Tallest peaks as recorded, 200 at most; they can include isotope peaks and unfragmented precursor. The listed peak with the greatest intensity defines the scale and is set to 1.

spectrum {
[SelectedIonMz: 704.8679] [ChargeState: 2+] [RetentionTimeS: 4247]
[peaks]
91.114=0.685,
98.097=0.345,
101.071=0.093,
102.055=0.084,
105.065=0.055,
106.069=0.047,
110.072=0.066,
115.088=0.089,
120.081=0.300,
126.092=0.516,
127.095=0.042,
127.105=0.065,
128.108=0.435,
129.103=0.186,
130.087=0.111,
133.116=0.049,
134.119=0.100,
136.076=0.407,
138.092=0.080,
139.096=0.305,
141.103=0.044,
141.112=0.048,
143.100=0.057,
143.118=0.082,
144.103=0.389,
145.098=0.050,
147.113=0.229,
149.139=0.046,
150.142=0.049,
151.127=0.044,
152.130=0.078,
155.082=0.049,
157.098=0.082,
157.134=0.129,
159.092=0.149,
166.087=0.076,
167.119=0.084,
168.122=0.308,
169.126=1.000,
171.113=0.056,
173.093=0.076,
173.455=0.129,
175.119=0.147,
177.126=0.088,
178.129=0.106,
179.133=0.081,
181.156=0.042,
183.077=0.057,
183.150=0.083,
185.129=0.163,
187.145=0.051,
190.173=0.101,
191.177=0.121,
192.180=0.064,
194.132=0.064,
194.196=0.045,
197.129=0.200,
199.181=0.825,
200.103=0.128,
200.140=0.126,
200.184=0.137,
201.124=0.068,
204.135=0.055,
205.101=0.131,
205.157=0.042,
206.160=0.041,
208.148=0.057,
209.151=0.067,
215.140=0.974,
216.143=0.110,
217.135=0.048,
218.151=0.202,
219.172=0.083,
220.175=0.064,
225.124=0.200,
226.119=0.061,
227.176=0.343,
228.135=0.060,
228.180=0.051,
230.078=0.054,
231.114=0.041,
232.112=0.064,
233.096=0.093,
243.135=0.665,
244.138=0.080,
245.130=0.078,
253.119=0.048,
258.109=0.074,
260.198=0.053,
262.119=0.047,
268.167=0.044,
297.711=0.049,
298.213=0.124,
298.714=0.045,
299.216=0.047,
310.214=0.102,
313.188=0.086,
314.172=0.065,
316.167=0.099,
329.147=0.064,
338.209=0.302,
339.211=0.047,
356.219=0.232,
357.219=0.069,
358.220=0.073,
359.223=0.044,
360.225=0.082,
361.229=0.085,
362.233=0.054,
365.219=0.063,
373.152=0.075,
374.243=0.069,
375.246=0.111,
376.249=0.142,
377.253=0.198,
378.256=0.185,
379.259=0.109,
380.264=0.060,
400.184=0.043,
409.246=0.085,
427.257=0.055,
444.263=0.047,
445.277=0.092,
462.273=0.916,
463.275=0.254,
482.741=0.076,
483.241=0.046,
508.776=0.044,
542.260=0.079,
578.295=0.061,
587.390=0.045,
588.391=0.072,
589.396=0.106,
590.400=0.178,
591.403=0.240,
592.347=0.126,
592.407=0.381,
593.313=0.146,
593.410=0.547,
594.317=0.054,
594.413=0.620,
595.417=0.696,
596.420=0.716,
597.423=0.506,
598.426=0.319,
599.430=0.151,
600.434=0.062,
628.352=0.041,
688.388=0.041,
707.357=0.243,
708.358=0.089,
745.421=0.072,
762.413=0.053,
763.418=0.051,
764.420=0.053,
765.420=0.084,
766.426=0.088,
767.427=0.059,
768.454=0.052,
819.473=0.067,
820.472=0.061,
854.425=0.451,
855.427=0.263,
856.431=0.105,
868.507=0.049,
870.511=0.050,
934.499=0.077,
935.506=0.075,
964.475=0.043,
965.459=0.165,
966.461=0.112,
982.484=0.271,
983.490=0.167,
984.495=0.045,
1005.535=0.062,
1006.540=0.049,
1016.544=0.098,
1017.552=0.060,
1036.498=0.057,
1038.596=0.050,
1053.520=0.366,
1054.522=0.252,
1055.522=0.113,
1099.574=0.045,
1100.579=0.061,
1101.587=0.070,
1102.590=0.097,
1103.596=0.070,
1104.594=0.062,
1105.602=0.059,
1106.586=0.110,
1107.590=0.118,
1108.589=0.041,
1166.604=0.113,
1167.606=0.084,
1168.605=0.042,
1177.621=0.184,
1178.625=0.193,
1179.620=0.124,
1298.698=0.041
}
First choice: ELLAQFNMPFAK
ID confidence: 99%
Modified residues: none
Monoisotopic mass: 1407.7221 Da
Mass error: -0.6 ppm
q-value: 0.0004
Residues whose order the peaks leave open: E1-L2
Fragment annotation:
101.071	Q immonium
102.055	a1
120.081	F immonium
129.103	y1-H2O
130.087	y1-NH3
147.113	y1
200.140	y2-H2O
201.124	y2-NH3
215.140	a2
216.143	a2 M+1
218.151	y2
225.124	b2-H2O
243.135	b2
244.138	b2 M+1
298.213	internal LLA
299.216	internal LLA M+1
313.188	internal LAQ
316.167	internal PFA
338.209	b3-H2O
339.211	b3-H2O M+1
356.219	b3
357.219	b3 M+1
365.219	y3
409.246	b4-H2O
427.257	b4
444.263	y4-H2O
462.273	y4
463.275	y4 M+1
593.313	y5
594.317	y5 M+1
707.357	y6
708.358	y6 M+1
854.425	y7
855.427	y7 M+1
856.431	y7 M+2
965.459	y8-NH3
966.461	y8-NH3 M+1
982.484	y8
983.490	y8 M+1
984.495	y8 M+2
1036.498	y9-NH3
1053.520	y9
1054.522	y9 M+1
1055.522	y9 M+2
1166.604	y10
1167.606	y10 M+1
1168.605	y10 M+2

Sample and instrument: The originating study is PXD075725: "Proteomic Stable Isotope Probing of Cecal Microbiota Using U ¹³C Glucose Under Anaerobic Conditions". Conditions of this sample: organism: mouse cecal microbiota; treatment: 100% U-13C glucose labelling; medium: deoxygenated M9 medium with 0.3 g/L sodium thioglycolate; setting: anaerobic incubation. The digestion used trypsin. Spectra were acquired by HCD fragmentation; the instrument was Orbitrap Fusion Lumos.